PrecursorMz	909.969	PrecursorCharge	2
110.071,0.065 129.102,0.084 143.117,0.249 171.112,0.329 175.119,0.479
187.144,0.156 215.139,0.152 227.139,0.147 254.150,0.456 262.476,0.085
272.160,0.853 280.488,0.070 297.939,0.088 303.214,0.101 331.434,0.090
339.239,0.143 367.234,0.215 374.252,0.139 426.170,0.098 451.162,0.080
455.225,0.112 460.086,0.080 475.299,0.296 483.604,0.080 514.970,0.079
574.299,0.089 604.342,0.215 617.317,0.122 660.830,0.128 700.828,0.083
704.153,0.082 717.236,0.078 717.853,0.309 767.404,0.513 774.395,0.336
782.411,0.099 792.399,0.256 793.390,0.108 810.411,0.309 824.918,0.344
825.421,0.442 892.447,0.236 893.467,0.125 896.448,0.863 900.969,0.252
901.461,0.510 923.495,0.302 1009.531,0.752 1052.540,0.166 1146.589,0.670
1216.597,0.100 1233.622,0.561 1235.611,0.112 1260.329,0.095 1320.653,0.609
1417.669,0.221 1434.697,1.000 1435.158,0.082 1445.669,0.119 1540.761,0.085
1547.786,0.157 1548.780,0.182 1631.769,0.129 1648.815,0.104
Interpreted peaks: 110.071 = Imm-H; 143.117 = a2; 171.112 = b2; 175.119 = y1; 187.144 = internal IT-CO; 215.139 = internal IT; 254.150 = b3-H2O; 272.160 = b3; 303.214 = y2; 367.234 = b4-H2O; 374.252 = y3; 475.299 = y4; 604.342 = y5; 617.317 = y10 2+; 660.830 = y11 2+; 717.853 = y12 2+; 767.404 = y6; 774.395 = y13 2+; 782.411 = a8; 792.399 = b8-H2O; 793.390 = b8-NH3; 810.411 = b8; 824.918 = y14 2+; 825.421 = y14 2+ isotope; 896.448 = y7; 900.969 = p-H2O 2+; 901.461 = p-NH3 2+; 923.495 = b9; 1009.531 = y8; 1052.540 = b10; 1146.589 = y9; 1216.597 = y10-NH3; 1233.622 = y10; 1320.653 = y11; 1417.669 = y12-NH3; 1434.697 = y12; 1547.786 = y13; 1548.780 = y13 isotope
Best match: GITINSSHIEYETAKR
ID confidence: near certain, 99%
Formula: C78H127N23O27
Matched intensity: 83%
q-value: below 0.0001
Taxon: Prevotella intermedia
Residues the ladder does not order: G1-I2

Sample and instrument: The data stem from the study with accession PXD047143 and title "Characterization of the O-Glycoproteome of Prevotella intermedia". Species sampled: Prevotella intermedia ATCC 25611 = DSM 20706. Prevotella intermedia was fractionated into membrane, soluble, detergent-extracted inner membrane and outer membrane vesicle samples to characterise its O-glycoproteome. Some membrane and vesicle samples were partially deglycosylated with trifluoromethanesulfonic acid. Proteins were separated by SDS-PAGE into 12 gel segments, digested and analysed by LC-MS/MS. Conditions of this sample: strain: ATCC 25611. Proteolysis: trypsin. Tandem mass spectra were obtained on Orbitrap Fusion Lumos.